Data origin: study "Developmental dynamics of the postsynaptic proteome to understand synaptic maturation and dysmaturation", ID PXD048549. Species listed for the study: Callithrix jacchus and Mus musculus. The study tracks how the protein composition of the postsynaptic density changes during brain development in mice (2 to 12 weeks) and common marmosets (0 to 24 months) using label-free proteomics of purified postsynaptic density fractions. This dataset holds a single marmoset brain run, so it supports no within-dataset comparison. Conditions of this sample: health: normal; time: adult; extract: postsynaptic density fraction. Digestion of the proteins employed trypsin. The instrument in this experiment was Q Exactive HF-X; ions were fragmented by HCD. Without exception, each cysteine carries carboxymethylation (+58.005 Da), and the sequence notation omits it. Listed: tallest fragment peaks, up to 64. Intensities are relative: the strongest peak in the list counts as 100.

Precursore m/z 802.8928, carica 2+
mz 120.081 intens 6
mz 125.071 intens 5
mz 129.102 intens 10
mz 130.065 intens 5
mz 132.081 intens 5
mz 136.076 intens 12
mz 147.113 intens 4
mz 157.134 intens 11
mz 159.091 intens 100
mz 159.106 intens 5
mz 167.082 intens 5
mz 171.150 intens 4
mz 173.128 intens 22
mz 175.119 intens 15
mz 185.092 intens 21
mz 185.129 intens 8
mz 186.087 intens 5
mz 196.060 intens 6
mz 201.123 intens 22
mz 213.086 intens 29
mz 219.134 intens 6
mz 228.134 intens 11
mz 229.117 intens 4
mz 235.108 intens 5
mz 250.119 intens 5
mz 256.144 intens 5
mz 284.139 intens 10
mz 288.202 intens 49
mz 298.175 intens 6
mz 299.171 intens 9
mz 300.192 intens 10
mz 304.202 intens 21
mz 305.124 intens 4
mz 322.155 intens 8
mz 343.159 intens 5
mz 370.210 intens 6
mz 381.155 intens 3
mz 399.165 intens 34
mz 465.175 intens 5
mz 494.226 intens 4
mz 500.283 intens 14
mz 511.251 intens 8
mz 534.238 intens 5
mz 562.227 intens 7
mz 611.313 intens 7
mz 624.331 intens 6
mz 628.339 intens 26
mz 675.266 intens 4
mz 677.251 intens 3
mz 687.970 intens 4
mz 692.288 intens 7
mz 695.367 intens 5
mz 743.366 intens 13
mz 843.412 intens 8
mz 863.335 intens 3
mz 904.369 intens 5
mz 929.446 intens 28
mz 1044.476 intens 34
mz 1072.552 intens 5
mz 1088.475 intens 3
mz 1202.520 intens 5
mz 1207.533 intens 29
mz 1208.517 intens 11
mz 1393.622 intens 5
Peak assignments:
136.076: imm Y
201.123: a2
219.134: y2
229.117: b2
343.159: b3
675.266: b6-17
692.288: b6
904.369: b8
1088.475: b10
1202.520: b11
Candidate sequences:
#1 LDNYDAPDIANIAIS, 85%
Modifications: none
Molecular formula: C70H109N17O26
Mass error: -1.2 ppm
Bonds covered: 7 of 14
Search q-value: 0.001
Measured neutral mass: 1603.771 Da
Cleavage: one end was not made by the enzyme
Order not fixed by the main ion series: L1-D2, Y4-A6, P7-D8, I9-A10, I12-A13, I14-S15